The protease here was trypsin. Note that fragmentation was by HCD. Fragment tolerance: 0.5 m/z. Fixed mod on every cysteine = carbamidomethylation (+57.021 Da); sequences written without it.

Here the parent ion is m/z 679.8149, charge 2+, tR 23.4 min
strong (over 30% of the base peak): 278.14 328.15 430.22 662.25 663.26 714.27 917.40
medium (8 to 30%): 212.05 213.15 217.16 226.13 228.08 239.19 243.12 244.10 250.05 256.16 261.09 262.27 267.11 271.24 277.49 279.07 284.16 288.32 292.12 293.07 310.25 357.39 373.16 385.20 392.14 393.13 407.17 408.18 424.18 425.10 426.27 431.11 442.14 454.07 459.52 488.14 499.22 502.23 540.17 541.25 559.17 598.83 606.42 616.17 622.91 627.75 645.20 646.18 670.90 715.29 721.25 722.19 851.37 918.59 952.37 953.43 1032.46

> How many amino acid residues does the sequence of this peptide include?
The peptide has 12 residues.

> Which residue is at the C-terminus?
K, lysine.

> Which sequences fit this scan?
- NPDDPVYQPADK - 99%

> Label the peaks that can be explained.
212.05 b(2) | 262.27 y(2) | 424.18 b(4)-H2O | 425.10 b(4)-NH3 | 430.22 y(4) | 431.11 y(4) 13C | 442.14 b(4) | 459.52 y(8)²⁺ | 541.25 y(5)-NH3 | 622.91 y(11)²⁺ | 670.90 p-H2O²⁺ | 721.25 y(6) | 722.19 y(6) 13C | 917.40 y(8) | 918.59 y(8) 13C | 1032.46 y(9)

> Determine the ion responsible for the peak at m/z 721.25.
Identity of m/z 721.25: y(6) - the last 6 residues (YQPADK), charge 1+.

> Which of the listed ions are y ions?
y2, y4, y6, y8, y9 and y11.

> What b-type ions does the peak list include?
b2 and b4.

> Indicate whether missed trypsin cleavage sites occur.
It has none.